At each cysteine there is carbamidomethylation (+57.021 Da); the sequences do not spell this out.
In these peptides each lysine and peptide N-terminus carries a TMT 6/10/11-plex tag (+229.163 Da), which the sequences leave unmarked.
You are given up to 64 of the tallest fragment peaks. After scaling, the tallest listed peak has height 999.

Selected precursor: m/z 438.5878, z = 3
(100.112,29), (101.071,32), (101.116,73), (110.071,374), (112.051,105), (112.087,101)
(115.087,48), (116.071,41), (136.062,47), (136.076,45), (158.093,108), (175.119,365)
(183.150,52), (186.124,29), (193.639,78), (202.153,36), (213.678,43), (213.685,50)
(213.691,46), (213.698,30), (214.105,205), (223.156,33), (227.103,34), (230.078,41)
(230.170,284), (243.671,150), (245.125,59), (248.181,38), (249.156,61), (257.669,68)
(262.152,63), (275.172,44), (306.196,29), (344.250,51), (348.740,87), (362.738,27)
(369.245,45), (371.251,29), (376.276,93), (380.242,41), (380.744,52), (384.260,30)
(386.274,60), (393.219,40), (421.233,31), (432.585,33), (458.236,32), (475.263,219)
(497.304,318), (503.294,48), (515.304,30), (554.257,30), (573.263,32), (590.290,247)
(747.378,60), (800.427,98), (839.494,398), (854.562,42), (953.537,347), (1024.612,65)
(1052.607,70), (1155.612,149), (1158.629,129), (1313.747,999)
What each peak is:
mz,ion
101.071,Q immonium
112.087,R-NH3 immonium
158.093,y1-NH3
175.119,y1
193.639,b1^2+
230.078,int(DN)
230.170,whole tag
245.125,y2-NH3
249.156,b2-NH3^2+
257.669,b2^2+
262.152,y2
306.196,b3^2+
362.738,b4^2+
386.274,b1
432.585,p-H2O^3+
458.236,y4-NH3
475.263,y4
497.304,b2-NH3
573.263,y5-NH3
590.290,y5
800.427,y7
839.494,b5
953.537,b6
1024.612,a7
1052.607,b7
1313.747,p
Assignment: RQPIDNVSR, probability 0.99
Modifications: only the fixed ones | Chemical formula: C52[13C]4H97N18[15N]O17 | Mass error: +0.1 ppm | Protein match: Integrator complex subunit 1 (INTS1, Q8N201) | Protein's organism: Homo sapiens | Precursor neutral mass: 1312.742 Da

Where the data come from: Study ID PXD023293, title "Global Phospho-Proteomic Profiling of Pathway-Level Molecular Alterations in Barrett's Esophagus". The analysed material came from Homo sapiens. Sample details: material: esophageal biopsy; multiplexed: Barrett's esophagus, paired adjacent normal and non-Barrett's control biopsies. The protein sample was treated with trypsin for digestion. The measurements were made on Q Exactive HF-X. Fragments with a clear isotope pattern were recalculated as singly charged ions.